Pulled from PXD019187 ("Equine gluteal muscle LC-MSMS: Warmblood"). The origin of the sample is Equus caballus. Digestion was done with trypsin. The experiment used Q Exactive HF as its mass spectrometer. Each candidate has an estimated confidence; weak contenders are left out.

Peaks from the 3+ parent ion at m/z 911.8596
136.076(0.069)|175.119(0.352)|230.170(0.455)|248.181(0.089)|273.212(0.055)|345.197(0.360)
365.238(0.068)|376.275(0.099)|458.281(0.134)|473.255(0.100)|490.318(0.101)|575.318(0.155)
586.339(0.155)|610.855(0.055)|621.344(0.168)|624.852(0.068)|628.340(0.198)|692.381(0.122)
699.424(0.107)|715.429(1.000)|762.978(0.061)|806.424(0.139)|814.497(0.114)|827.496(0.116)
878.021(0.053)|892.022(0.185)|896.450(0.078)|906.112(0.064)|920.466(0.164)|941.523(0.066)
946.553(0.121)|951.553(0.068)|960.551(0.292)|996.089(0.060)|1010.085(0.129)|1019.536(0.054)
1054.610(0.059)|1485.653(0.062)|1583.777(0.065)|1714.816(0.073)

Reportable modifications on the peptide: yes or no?
Yes. Reportable: a TMT 6/10/11-plex tag on the N-terminus, a TMT 6/10/11-plex tag on K9 and a TMT 6/10/11-plex tag on K17.

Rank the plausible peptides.
[TMT6plex]-DQLIQNLLK[TMT6plex]EEHVPQNK[TMT6plex] (very strong, 99%)

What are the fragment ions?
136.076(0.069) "none"|175.119(0.352) "none"|230.170(0.455) "cleaved tag"|248.181(0.089) "none"|273.212(0.055) "none"|345.197(0.360) "b1"
365.238(0.068) "none"|376.275(0.099) "y1"|458.281(0.134) "none"|473.255(0.100) "b2"|490.318(0.101) "y2"|575.318(0.155) "none"
586.339(0.155) "b3"|610.855(0.055) "none"|621.344(0.168) "none"|624.852(0.068) "none"|628.340(0.198) "none"|692.381(0.122) "none"
699.424(0.107) "b4"|715.429(1.000) "y4"|762.978(0.061) "b9^2+"|806.424(0.139) "none"|814.497(0.114) "y5"|827.496(0.116) "none"
878.021(0.053) "none"|892.022(0.185) "b11^2+"|896.450(0.078) "none"|906.112(0.064) "none"|920.466(0.164) "none"|941.523(0.066) "b6"
946.553(0.121) "none"|951.553(0.068) "y6"|960.551(0.292) "b12^2+"|996.089(0.060) "none"|1010.085(0.129) "b13^2+"|1019.536(0.054) "none"
1054.610(0.059) "b7"|1485.653(0.062) "none"|1583.777(0.065) "none"|1714.816(0.073) "none"